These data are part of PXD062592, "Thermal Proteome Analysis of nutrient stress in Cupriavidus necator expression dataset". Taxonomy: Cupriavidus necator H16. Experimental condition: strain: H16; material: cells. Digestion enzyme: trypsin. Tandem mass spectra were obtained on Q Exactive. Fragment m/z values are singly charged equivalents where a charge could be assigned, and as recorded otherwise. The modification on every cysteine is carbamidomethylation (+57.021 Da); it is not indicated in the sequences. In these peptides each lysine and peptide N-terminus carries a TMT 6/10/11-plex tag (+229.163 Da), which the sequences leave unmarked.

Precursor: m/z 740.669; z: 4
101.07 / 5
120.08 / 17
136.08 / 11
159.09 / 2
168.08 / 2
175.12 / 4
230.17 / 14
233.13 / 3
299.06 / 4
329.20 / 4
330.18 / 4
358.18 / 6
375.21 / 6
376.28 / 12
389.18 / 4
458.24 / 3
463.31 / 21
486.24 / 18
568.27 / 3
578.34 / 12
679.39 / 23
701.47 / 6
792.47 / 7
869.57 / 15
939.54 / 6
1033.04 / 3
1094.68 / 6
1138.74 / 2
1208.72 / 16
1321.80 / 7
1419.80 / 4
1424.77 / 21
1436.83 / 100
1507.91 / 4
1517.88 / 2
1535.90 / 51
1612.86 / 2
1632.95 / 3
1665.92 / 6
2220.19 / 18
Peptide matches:
#1 NKPAPQNLDVPPYQFLTDSK (99%)
Mods: only the fixed ones; Monoisotopic mass: 2958.6423 Da; Cleavages seen: 14 of 19; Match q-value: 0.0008; Neutral mass: 2958.647 Da
Marked peaks: 101.07 is imm Q; 120.08 is imm F; 136.08 is imm Y; 230.17 is whole tag; 358.18 is int PPY; 376.28 is y1; 389.18 is int PYQ; 463.31 is y2; 486.24 is int PPYQ; 568.27 is int PQNLD; 578.34 is y3; 679.39 is y4; 701.47 is b2; 792.47 is y5; 869.57 is b4; 939.54 is y6; 1094.68 is b6; 1208.72 is b7; 1321.80 is b8; 1419.80 is b9-NH3; 1424.77 is y10; 1436.83 is b9; 1507.91 is a10; 1535.90 is b10; 1632.95 is b11